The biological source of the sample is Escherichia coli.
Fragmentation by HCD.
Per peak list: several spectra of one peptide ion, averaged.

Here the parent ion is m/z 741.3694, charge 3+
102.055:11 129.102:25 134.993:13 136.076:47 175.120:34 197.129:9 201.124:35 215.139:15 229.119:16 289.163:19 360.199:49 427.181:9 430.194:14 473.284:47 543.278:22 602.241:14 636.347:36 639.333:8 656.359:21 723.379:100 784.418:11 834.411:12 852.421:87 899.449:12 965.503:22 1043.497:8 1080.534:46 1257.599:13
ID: VSNELLQDSGVDIESYLANR
Probability correct: 0.99
Mods: none
Calculated monoisotopic mass: 2221.0863 Da
Annotated peaks: [(175.120, "y1"), (289.163, "y2"), (360.199, "y3"), (473.284, "y4"), (636.347, "y5"), (723.379, "y6"), (852.421, "y7"), (965.503, "y8"), (1080.534, "y9"), (430.194, "b4"), (543.278, "b5"), (656.359, "b6"), (784.418, "b7"), (899.449, "b8"), (1043.497, "b10"), (1257.599, "b12"), (834.411, "y7-H2O"), (639.333, "b6-NH3"), (201.124, "internal DI-CO"), (229.119, "internal DI"), (102.055, "E immonium"), (136.076, "Y immonium")]